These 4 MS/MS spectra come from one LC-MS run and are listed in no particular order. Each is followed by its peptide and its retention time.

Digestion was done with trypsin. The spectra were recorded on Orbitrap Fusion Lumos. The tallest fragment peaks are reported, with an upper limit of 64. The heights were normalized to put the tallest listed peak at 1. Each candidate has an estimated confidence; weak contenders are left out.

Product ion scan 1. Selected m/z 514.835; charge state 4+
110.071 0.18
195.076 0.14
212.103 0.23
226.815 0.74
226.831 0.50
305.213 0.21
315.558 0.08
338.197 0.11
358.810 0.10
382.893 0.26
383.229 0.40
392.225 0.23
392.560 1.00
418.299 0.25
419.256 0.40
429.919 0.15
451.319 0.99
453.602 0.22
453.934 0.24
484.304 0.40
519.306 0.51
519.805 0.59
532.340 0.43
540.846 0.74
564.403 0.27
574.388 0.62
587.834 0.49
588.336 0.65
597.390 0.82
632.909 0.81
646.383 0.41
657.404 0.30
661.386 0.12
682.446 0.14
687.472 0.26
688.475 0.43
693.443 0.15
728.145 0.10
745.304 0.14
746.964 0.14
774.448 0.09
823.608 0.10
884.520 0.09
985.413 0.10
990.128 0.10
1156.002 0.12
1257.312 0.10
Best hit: [TMTpro]-EK[TMTpro]TLLAVEIK[TMTpro]
Estimated probability: 0.99
Ion assignments: 451.319 y1; 564.403 y2; 693.443 y3; 484.304 b3²⁺; 540.846 b4²⁺; 597.390 b5²⁺; 632.909 b6²⁺; 682.446 b7²⁺; 746.964 b8²⁺; 532.340 b4-NH3²⁺; 305.213 intact tag
Eluted at 74.2 min

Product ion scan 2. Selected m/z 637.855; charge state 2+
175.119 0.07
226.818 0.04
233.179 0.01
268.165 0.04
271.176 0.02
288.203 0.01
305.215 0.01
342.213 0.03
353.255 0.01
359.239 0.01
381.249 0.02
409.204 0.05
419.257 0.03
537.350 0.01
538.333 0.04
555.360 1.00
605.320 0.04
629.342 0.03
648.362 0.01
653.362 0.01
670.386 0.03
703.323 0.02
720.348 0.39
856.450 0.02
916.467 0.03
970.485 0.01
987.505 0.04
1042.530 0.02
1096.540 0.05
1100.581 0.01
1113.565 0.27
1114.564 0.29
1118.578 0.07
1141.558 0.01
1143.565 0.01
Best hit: [TMTpro]-NGEDPVAIR
Estimated probability: 0.99
Ion assignments: 175.119 y1; 288.203 y2; 359.239 y3; 555.360 y5; 670.386 y6; 856.450 y8; 419.257 b1; 605.320 b3; 720.348 b4; 916.467 b6; 987.505 b7; 1100.581 b8; 271.176 y2-NH3; 342.213 y3-NH3; 538.333 y5-NH3; 653.362 y6-NH3; 703.323 b4-NH3; 970.485 b7-NH3; 629.342 precursor-NH3²⁺; 268.165 int(PVA); 381.249 int(PVAI); 305.215 intact tag
Eluted at 44.4 min

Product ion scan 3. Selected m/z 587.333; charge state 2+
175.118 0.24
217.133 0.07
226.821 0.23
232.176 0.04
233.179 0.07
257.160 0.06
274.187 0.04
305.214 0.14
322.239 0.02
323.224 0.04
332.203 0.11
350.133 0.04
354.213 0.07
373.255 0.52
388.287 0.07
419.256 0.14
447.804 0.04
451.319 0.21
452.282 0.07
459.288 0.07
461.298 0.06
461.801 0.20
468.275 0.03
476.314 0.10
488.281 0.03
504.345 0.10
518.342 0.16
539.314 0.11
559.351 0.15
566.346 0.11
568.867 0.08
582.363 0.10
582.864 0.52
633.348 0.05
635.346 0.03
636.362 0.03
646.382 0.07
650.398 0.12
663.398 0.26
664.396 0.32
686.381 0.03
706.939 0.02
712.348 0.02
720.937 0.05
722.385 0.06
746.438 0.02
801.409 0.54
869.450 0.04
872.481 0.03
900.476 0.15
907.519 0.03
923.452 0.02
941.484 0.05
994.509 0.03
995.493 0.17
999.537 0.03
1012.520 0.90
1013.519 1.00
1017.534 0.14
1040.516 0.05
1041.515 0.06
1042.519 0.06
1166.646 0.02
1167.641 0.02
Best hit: [TMTpro]-FSFDVVR
Estimated probability: 0.99
Ion assignments: 175.118 y1; 274.187 y2; 373.255 y3; 488.281 y4; 635.346 y5; 722.385 y6; 452.282 b1; 539.314 b2; 686.381 b3; 801.409 b4; 900.476 b5; 999.537 b6; 257.160 y2-NH3; 872.481 a5; 350.133 int(SFD); 305.214 intact tag
Eluted at 74.0 min

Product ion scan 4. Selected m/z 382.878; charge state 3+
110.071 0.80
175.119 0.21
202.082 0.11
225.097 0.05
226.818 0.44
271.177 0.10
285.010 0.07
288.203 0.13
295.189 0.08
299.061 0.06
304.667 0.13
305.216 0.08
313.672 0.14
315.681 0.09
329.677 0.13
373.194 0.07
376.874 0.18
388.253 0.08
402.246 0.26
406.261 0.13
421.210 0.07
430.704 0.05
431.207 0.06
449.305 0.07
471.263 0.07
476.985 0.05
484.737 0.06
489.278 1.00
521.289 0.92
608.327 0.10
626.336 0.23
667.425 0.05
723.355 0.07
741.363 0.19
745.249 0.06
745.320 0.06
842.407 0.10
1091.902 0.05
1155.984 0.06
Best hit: [TMTpro]-TDHSNIR
Estimated probability: 0.99
Ion assignments: 175.119 y1; 288.203 y2; 402.246 y3; 489.278 y4; 626.336 y5; 313.672 y5²⁺; 741.363 y6; 406.261 b1; 521.289 b2; 329.677 b3²⁺; 373.194 b4²⁺; 271.177 y2-NH3; 471.263 y4-H2O; 608.327 y5-H2O; 304.667 y5-H2O²⁺; 723.355 y6-H2O; 421.210 b5-H2O²⁺; 376.874 precursor-H2O³⁺; 202.082 int(SN); 225.097 int(HS); 110.071 imm. H; 305.216 intact tag
Eluted at 21.1 min